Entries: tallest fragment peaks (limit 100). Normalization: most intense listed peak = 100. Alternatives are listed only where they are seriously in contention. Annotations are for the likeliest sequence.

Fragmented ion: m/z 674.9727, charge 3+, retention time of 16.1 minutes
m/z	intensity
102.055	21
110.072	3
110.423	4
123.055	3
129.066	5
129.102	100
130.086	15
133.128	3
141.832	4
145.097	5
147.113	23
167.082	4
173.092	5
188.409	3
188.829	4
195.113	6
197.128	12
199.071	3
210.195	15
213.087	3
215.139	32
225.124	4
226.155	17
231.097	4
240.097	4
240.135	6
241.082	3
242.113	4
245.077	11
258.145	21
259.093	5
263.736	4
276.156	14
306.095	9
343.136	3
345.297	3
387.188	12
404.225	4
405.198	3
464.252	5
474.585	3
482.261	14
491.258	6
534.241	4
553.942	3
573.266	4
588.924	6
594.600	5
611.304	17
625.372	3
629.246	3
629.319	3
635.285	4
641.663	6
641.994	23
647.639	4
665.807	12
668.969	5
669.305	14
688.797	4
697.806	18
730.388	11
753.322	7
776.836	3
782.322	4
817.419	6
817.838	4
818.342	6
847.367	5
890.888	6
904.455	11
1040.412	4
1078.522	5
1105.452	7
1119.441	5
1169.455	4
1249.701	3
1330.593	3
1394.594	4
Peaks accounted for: 102.055 [a1], 129.102 [y1-18], 130.086 [y1-17], 147.113 [y1], 215.139 [a2], 225.124 [b2-18], 258.145 [y2-18], 276.156 [y2], 387.188 [y3-18], 405.198 [y3], 482.261 [b4-18], 534.241 [y4], 611.304 [b5-18], 629.319 [b5], 635.285 [y5], 665.807 [y11-64^2], 668.969 [p-18^3], 669.305 [p-17^3], 688.797 [y11-18^2], 697.806 [y11^2], 753.322 [y12-18^2], 782.322 [y6], 817.838 [y13-18^2], 818.342 [y13-17^2], 847.367 [y7-64], 890.888 [y14^2], 1040.412 [y8], 1105.452 [y9-64], 1169.455 [y9], 1330.593 [y11-64], 1394.594 [y11]
Possible identities:
#1 EIKEEPKEEEM(+15.99)TEEEK (prob. 99%)
Molecular formula: C83H135N19O37S
Theoretical neutral mass: 2021.8987 Da
Error: -1.2 ppm
Bonds covered: 10 of 15
Taxon: Homo sapiens
Observed mass: 2021.896 Da
Residues the ladder does not order: E1-I2, K3-E5, P6-K7

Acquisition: Source species: Homo sapiens. Proteolytic enzyme: trypsin. Fragmentation: HCD.